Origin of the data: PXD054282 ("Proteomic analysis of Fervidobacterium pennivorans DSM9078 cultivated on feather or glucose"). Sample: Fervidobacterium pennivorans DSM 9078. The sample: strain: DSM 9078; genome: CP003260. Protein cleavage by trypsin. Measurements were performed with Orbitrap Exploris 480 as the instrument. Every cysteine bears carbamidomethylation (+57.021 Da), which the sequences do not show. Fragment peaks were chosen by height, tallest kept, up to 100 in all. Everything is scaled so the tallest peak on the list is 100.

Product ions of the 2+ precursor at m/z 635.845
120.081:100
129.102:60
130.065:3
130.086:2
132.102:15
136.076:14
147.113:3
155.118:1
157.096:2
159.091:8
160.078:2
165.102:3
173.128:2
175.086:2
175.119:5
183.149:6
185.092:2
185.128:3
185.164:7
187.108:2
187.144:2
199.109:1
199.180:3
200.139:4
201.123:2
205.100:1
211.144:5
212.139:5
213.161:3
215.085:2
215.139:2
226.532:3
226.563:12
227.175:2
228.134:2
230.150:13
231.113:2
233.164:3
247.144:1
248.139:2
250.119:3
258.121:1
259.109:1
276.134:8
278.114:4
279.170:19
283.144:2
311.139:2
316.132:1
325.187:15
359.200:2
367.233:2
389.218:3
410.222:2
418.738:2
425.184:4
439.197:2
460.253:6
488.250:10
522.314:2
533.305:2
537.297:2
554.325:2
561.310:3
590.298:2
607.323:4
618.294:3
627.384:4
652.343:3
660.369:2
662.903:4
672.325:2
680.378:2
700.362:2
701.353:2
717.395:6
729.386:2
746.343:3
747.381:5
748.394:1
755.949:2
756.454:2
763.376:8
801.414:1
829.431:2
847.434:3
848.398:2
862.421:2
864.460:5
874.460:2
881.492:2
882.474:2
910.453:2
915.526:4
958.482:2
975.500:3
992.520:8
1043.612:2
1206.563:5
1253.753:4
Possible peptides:
1. TKPLNYFQFL | almost certain
Modified residues: none | Elemental formula: C63H91N13O15 | Intensity explained: 46% | Bonds covered: 6 of 9 | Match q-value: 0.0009 | Taxon: Fervidobacterium pennivorans | Precursor neutral mass: 1269.675 Da | Peptide ends: one end was not made by the enzyme | Order taken from the database: T1-K2, P3-N5
Peak labels:
m/z 120.081: immonium F
m/z 279.170: y2
m/z 325.187: internal PLN
m/z 132.102: y1
m/z 136.076: immonium Y
m/z 230.150: b2
m/z 488.250: b8-NH3²⁺
m/z 763.376: internal PLNYFQ
m/z 992.520: b8
m/z 717.395: b6
m/z 864.460: b7
m/z 212.139: b2-H2O
m/z 425.184: internal NYF
m/z 389.218: y3-H2O
m/z 975.500: b8-NH3
m/z 847.434: b7-NH3
m/z 439.197: internal YFQ
m/z 700.362: b6-NH3
m/z 554.325: b5
m/z 359.200: b6²⁺